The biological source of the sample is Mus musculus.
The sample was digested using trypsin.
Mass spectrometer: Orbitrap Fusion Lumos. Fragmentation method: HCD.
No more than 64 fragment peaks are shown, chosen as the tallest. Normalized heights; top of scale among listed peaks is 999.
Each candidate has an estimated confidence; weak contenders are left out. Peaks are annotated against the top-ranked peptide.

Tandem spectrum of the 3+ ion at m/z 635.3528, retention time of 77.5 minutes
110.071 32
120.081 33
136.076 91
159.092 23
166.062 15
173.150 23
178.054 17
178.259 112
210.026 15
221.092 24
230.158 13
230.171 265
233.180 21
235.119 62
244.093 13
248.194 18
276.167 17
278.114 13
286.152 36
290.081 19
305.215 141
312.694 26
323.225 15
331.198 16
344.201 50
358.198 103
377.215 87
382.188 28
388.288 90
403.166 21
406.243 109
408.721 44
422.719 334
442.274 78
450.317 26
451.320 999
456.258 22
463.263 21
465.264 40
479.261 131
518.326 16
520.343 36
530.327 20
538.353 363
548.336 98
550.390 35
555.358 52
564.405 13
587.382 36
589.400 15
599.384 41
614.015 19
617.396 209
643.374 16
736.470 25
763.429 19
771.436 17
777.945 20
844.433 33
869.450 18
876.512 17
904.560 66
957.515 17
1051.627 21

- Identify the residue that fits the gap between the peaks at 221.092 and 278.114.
  The difference is 57.022, which corresponds to glycine (G), residue mass 57.021.

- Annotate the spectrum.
  451.320 → y1
550.390 → y2
736.470 → y3
904.560 → y5
1051.627 → y6
643.374 → y8(2+)
221.092 → b2
278.114 → b3
244.093 → int. GGE
382.188 → int. PHF
110.071 → H immonium
120.081 → F immonium
136.076 → Y immonium
159.092 → W immonium
305.215 → tag ion

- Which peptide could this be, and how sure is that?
  YGGELVPHFPAWVK[TMTpro] - very high

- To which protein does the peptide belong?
  Filamin-B (Flnb, Q80X90), residues 1208 to 1221.

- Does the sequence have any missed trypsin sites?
  No site was missed.